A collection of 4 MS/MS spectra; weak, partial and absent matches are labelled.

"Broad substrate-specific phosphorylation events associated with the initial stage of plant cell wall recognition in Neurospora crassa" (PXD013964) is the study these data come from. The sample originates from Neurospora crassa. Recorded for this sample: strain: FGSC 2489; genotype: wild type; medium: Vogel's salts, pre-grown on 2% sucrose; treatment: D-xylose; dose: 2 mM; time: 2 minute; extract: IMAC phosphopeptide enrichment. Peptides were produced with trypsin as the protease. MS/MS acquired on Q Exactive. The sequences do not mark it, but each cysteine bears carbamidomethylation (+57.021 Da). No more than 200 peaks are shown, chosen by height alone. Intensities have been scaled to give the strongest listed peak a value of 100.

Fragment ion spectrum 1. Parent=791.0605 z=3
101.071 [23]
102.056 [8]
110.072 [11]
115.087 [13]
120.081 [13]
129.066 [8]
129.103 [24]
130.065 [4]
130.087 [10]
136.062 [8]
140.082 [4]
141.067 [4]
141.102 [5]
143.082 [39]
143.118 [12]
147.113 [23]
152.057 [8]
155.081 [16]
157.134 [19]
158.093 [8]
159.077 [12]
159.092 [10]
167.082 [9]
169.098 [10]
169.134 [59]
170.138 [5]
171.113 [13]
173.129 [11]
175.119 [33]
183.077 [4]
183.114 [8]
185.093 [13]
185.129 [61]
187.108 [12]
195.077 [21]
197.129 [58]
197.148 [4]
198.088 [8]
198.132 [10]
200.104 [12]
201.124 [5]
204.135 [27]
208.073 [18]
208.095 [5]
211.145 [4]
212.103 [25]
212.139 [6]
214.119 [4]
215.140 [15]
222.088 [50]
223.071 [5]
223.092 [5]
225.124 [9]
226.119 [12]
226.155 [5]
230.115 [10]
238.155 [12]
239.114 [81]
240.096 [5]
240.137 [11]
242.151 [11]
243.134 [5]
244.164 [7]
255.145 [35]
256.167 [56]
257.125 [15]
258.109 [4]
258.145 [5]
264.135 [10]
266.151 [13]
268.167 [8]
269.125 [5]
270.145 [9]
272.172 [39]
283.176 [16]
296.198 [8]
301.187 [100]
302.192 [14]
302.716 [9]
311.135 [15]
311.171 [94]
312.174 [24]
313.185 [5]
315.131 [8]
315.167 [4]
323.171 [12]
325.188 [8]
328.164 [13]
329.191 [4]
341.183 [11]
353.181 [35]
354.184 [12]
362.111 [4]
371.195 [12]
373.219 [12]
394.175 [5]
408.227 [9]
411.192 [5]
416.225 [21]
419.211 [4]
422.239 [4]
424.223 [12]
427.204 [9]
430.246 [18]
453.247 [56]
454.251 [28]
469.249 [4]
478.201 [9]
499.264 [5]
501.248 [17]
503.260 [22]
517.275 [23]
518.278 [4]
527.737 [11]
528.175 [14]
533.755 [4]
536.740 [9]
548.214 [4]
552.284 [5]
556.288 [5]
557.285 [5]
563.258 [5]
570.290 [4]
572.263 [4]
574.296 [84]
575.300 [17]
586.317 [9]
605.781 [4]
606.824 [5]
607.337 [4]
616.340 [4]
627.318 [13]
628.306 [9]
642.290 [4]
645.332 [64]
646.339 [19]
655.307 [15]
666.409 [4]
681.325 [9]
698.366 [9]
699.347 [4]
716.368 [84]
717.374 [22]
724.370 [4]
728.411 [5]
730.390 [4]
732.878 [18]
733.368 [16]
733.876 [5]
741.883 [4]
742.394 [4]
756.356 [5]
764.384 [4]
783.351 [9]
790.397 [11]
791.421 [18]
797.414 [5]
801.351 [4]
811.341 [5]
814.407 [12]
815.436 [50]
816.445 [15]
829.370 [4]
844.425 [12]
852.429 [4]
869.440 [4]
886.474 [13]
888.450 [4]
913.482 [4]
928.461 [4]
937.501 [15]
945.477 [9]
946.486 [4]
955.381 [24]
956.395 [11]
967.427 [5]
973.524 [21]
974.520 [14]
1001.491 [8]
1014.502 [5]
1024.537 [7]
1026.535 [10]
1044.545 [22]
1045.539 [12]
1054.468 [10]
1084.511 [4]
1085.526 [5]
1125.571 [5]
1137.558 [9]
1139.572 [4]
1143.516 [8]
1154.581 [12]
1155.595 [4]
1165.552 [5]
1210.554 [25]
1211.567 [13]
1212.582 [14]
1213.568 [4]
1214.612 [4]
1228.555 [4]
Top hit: ALAPPS[Phospho]PSPSVGSVASAVAAGSGTPR - possible; else ALAPPSPS[Phospho]PSVGSVASAVAAGSGTPR - unlikely; else ALAPPSPSPS[Phospho]VGSVASAVAAGSGTPR - unlikely
Too few site-determining ions to place the modification firmly.
Identified fragments for the first candidate: 175.12 is y1, 272.17 is y2, 373.22 is y3, 430.25 is y4, 517.28 is y5, 574.30 is y6, 645.33 is y7, 323.17 is y7^2+, 716.37 is y8, 815.44 is y9, 408.23 is y9^2+, 886.47 is y10, 973.52 is y11, 1044.55 is y12, 185.13 is b2, 256.17 is b3, 801.35 is b8, 1084.51 is b11, 1228.56 is b13, 158.09 is y1-17, 255.15 is y2-17, 499.26 is y5-18, 556.29 is y6-18, 627.32 is y7-18, 628.31 is y7-17, 698.37 is y8-18, 699.35 is y8-17, 869.44 is y10-17, 1026.54 is y12-18, 606.82 is y14-18^2+, 1085.53 is y24-17^2+, 238.16 is b3-18, 616.34 is b7-98, 783.35 is b8-18, 967.43 is b10-18, 1210.55 is b13-18, 157.13 is a2, 200.10 is AAG internal, 212.10 is ASA-18 internal, 230.12 is ASA internal, 240.14 is SVA-18 internal, 242.15 is AVA internal, 258.15 is SVA internal, 266.15 is APP internal, 313.19 is AVAA internal, 315.17 is GSVA internal, 341.18 is PSVG internal, 362.11 is PPS[Phospho] internal, 371.20 is SPSV internal, 518.28 is y5 isotope, 575.30 is y6 isotope, 646.34 is y7 isotope, 717.37 is y8 isotope, 816.45 is y9 isotope, 974.52 is y11 isotope, 1211.57 is b13-18 isotope

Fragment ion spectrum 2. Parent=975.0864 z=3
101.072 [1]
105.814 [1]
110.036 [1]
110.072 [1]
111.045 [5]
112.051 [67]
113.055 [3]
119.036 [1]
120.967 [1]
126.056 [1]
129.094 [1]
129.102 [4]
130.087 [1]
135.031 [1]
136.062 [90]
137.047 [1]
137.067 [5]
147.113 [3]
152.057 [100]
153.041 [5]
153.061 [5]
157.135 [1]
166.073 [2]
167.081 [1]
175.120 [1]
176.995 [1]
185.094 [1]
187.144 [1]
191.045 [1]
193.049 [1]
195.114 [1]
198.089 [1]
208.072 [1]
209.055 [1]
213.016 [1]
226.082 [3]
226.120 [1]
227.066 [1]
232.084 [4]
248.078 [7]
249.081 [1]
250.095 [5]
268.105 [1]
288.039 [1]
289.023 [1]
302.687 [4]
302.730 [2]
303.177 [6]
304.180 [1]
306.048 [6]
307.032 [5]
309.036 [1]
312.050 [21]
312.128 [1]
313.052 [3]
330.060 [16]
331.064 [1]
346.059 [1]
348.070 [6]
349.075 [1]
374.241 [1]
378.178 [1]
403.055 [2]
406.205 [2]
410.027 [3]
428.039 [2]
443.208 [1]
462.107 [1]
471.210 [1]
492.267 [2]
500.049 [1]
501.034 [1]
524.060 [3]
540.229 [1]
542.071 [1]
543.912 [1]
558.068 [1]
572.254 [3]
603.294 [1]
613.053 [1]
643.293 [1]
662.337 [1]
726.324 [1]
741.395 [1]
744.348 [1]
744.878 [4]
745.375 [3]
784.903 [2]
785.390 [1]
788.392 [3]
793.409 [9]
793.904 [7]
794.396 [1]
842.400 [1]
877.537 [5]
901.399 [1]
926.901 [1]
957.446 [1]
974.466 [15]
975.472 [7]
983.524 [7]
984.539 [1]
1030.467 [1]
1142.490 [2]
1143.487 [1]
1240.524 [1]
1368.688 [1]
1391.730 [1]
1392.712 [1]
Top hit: TMTHTATS[Phospho]NTNPPPS[Phospho]NQPQQQQGGIK - unlikely; else TMTHTAT[Phospho]SNTNPPPS[Phospho]NQPQQQQGGIK - unlikely; else TMTHTATSNT[Phospho]NPPPS[Phospho]NQPQQQQGGIK - unlikely
Too few site-determining ions to place the modification firmly.
Identified fragments for the first candidate: 147.11 is y1, 374.24 is y4, 983.52 is y9, 492.27 is y9^2+, 842.40 is y15^2+, 471.21 is b4, 572.25 is b5, 643.29 is b6, 744.35 is b7, 129.10 is y1-18, 130.09 is y1-17, 741.40 is y7-17, 744.88 is y14-98^2+, 793.41 is y15-98^2+, 726.32 is b7-18, 1142.49 is b11-98, 443.21 is a4, 101.07 is imm Q, 110.07 is imm H, 745.38 is y14-98^2+ isotope, 793.90 is y15-98^2+ isotope, 1143.49 is b11-98 isotope

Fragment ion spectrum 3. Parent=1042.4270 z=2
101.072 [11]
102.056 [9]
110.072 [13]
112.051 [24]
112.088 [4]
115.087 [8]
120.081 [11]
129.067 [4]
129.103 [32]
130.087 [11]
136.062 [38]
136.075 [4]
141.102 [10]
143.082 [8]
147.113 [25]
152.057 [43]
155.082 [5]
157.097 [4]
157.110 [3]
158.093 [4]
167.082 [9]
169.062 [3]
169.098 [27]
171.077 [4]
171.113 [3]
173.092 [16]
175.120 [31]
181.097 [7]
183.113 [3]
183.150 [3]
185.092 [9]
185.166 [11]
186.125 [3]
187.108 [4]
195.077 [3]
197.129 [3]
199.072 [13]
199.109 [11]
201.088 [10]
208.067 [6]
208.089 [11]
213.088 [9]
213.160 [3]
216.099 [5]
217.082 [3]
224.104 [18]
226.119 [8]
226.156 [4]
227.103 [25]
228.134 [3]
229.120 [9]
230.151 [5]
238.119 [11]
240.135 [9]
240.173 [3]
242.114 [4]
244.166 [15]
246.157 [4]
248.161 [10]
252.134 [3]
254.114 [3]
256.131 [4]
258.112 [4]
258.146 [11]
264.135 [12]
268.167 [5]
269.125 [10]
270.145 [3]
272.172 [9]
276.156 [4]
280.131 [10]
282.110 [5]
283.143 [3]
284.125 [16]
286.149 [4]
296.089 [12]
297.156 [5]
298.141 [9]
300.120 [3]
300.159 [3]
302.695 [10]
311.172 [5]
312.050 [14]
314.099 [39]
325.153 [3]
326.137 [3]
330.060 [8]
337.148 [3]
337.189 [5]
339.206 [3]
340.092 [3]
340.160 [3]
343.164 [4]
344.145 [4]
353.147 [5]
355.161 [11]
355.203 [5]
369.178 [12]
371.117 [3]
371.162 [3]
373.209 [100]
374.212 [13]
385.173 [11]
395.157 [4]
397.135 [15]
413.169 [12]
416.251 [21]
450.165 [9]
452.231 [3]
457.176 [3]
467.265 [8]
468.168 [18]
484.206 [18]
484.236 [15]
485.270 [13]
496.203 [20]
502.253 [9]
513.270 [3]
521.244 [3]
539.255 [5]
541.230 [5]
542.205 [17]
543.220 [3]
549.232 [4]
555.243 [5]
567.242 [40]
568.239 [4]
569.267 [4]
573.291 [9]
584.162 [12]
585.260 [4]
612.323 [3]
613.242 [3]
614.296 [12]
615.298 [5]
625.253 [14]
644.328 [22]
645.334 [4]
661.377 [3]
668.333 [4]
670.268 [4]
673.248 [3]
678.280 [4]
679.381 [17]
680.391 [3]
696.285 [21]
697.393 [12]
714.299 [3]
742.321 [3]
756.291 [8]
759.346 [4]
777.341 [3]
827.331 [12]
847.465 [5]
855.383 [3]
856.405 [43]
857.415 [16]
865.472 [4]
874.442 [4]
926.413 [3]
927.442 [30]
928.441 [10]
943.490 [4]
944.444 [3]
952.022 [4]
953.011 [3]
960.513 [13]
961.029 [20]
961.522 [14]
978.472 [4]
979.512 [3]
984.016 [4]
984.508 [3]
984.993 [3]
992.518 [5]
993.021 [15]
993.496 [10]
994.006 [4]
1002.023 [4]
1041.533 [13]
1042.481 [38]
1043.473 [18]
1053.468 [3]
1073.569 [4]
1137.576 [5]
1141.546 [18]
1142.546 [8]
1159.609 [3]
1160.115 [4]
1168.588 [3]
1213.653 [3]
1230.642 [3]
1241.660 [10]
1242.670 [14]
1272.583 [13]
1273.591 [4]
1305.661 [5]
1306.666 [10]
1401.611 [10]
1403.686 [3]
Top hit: ATS[Phospho]EDVEMVDAPDAAEPEK - probable; else AT[Phospho]SEDVEMVDAPDAAEPEK - unlikely
Too few site-determining ions to place the modification firmly.
Mods: phosphorylation on S3
Cleavages seen: 15 of 18
Identified fragments for the first candidate: 147.11 is y1, 276.16 is y2, 373.21 is y3, 502.25 is y4, 573.29 is y5, 644.33 is y6, 759.35 is y7, 856.41 is y8, 927.44 is y9, 1141.55 is y11, 1272.58 is y12, 1401.61 is y13, 173.09 is b2, 340.09 is b3, 584.16 is b5, 129.10 is y1-18, 130.09 is y1-17, 258.15 is y2-18, 355.20 is y3-18, 484.24 is y4-18, 742.32 is y7-17, 155.08 is b2-18, 242.11 is b3-98, 371.16 is b4-98, 585.26 is b6-98, 714.30 is b7-98, 280.13 is AEP-18 internal, 284.13 is DAP internal, 298.14 is AEP internal, 326.14 is EDV-18 internal, 344.15 is EDV internal, 355.16 is APDA internal, 369.18 is AAEP internal, 484.21 is PDAAE internal, 102.06 is imm E, 374.21 is y3 isotope, 645.33 is y6 isotope, 857.42 is y8 isotope, 928.44 is y9 isotope, 1142.55 is y11 isotope, 1273.59 is y12 isotope

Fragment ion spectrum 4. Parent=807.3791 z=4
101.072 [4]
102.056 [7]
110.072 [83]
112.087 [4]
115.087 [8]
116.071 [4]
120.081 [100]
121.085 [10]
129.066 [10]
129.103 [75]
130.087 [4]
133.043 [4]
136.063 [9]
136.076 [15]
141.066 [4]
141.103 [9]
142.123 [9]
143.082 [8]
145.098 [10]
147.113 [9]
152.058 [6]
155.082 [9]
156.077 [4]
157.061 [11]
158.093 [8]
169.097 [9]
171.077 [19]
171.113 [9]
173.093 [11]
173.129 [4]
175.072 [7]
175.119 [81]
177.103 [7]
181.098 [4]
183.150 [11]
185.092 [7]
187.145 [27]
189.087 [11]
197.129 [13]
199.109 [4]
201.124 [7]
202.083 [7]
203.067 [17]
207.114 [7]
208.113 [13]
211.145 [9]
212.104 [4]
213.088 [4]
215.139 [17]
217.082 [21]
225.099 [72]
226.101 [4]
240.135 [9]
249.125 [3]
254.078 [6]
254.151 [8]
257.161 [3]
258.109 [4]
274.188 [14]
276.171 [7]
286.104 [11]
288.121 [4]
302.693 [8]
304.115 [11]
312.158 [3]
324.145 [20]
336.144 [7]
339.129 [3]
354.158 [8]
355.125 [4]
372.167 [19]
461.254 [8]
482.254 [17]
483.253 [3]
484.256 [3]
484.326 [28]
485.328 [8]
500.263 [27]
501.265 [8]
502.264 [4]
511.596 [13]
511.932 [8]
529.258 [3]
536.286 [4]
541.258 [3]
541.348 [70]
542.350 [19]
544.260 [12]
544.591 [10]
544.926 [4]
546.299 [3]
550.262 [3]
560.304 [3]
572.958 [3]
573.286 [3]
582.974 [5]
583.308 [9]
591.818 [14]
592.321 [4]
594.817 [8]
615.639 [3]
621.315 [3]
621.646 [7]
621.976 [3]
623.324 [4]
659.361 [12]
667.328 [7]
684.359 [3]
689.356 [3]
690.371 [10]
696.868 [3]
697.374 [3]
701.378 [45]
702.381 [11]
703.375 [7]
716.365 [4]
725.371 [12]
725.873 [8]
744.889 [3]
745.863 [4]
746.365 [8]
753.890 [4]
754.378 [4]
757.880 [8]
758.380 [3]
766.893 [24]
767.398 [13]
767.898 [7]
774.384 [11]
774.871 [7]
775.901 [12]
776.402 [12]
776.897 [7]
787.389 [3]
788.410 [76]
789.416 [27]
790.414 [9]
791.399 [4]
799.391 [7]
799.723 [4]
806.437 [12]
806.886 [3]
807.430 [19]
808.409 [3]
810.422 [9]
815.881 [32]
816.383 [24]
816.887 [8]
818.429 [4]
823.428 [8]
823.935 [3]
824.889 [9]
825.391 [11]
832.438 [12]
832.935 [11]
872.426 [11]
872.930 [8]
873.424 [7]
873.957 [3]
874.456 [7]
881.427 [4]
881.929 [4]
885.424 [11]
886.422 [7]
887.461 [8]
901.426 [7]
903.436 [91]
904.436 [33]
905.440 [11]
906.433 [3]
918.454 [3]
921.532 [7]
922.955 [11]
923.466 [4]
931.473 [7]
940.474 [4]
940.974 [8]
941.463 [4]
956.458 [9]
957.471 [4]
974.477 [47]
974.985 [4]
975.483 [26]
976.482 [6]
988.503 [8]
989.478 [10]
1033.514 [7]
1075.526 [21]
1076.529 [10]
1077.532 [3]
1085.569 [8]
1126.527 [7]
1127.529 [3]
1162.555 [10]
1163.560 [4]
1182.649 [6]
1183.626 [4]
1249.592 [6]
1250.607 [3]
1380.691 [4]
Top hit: HSFKPPARPTS[Phospho]GFGTITDSSTADSCGPLVR - possible; else HSFKPPARPT[Phospho]SGFGTITDSSTADSCGPLVR - possible
Too few site-determining ions to place the modification firmly.
Identified fragments for the first candidate: 175.12 is y1, 274.19 is y2, 484.33 is y4, 541.35 is y5, 701.38 is y6, 788.41 is y7, 903.44 is y8, 974.48 is y9, 1075.53 is y10, 1162.56 is y11, 1249.59 is y12, 225.10 is b2, 372.17 is b3, 500.26 is b4, 461.25 is b8^2+, 560.30 is b10^2+, 824.89 is b15^2+, 550.26 is b15^3+, 881.43 is b16^2+, 989.48 is b18^2+, 158.09 is y1-17, 257.16 is y2-17, 684.36 is y6-17, 885.42 is y8-18, 956.46 is y9-18, 529.26 is y10-18^2+, 354.16 is b3-18, 482.25 is b4-18, 594.82 is b11-98^2+, 623.32 is b12-98^2+, 696.87 is b13-98^2+, 725.37 is b14-98^2+, 775.90 is b15-98^2+, 815.88 is b15-18^2+, 832.44 is b16-98^2+, 872.43 is b16-18^2+, 922.96 is b17-18^2+, 940.47 is b18-98^2+, 141.10 is PA-28 internal, 145.10 is TA-28 internal, 155.08 is GP internal, 157.06 is SS-18 internal, 169.10 is PA internal, 171.08 is ST-18 internal, 171.11 is PT-28 internal, 173.09 is TA internal, 175.07 is SS internal, 181.10 is PT-18 internal, 183.15 is PL-28 internal, 187.15 is TI-28 internal, 189.09 is ST internal, 197.13 is TI-18 internal, 199.11 is PT internal, 203.07 is DS internal, 211.15 is PL internal, 215.14 is TI internal, 217.08 is TD internal, 276.17 is FK internal, 286.10 is TDS-18 internal, 288.12 is TAD internal, 304.12 is TDS internal, 110.07 is imm H, 112.09 is imm R-17, 120.08 is imm F, 133.04 is imm C(cam), 121.09 is imm F isotope, 226.10 is b2 isotope, 483.25 is b4-18 isotope, 485.33 is y4 isotope, 501.27 is b4 isotope, 502.26 is b4 2nd isotope, 542.35 is y5 isotope, 697.37 is b13-98^2+ isotope, 702.38 is y6 isotope, 725.87 is b14-98^2+ isotope, 776.40 is b15-98^2+ isotope, 776.90 is b15-98^2+ 2nd isotope, 789.42 is y7 isotope, 790.41 is y7 2nd isotope, 816.38 is b15-18^2+ isotope, 816.89 is b15-18^2+ 2nd isotope, 825.39 is b15^2+ isotope, 832.94 is b16-98^2+ isotope, 872.93 is b16-18^2+ isotope, 873.42 is b16-18^2+ 2nd isotope, 881.93 is b16^2+ isotope, 886.42 is y8-18 isotope, 904.44 is y8 isotope, 905.44 is y8 2nd isotope, 940.97 is b18-98^2+ isotope, 975.48 is y9 isotope, 976.48 is y9 2nd isotope, 1076.53 is y10 isotope, 1077.53 is y10 2nd isotope, 1163.56 is y11 isotope